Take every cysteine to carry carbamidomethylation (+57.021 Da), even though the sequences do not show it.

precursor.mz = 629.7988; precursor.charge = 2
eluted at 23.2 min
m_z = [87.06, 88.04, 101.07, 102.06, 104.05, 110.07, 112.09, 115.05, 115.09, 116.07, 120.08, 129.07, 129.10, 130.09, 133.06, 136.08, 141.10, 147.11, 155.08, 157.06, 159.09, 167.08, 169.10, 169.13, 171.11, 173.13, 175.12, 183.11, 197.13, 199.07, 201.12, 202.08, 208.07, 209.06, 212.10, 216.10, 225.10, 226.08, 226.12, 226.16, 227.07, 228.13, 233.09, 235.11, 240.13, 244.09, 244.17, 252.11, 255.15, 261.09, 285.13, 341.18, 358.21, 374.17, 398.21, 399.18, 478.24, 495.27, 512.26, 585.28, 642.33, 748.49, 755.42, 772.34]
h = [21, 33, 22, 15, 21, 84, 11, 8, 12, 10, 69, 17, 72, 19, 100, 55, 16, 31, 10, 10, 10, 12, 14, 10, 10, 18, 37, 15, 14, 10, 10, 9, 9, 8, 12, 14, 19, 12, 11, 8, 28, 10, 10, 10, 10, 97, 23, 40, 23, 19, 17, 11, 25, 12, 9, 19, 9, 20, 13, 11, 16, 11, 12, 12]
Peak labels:
- 147.11: y1 +K
- 244.17: y2 +P
- 358.21: y3 +N
- 495.27: y4 +H
- 642.33: y5 +F
- 755.42: y6 +L
- 244.09: b2 +DQ
- 129.10: y1-18
- 130.09: y1-17
- 226.16: y2-18
- 341.18: y3-17
- 478.24: y4-17
- 226.08: b2-18
- 227.07: b2-17
- 88.04: a1
- 216.10: a2
- 374.17: internal-MEL
- 399.18: internal-FHN
- 512.26: internal-LFHN
- 87.06: imm. N
- 101.07: imm. Q
- 102.06: imm. E
- 104.05: imm. M
- 110.07: imm. H
- 120.08: imm. F
Assignment: DQMELFHNPK
Match confidence: almost certain, 99%
Other candidates: nothing close
Modified residues: none
Chemical formula: C55H83N15O17S
Mass error: +1.5 ppm
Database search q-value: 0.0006
From protein: ATP-dependent RNA helicase DHR1, putative (PF3D7_1302700, Q8IET8)
Residues: 895-904
Species: Plasmodium falciparum
Residues whose order the peaks leave open: D1-Q2, M3-E4

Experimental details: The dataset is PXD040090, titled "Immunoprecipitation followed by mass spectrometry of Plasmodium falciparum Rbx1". Source species: Plasmodium falciparum 3D7. Experimental condition: genotype: episomal PfRbx1-myc expression; treatment: Myc-Trap immunoprecipitation; extract: anti-Myc immunoprecipitate eluate. Cleaved with trypsin. Instrument and fragmentation method: Q Exactive HF, HCD.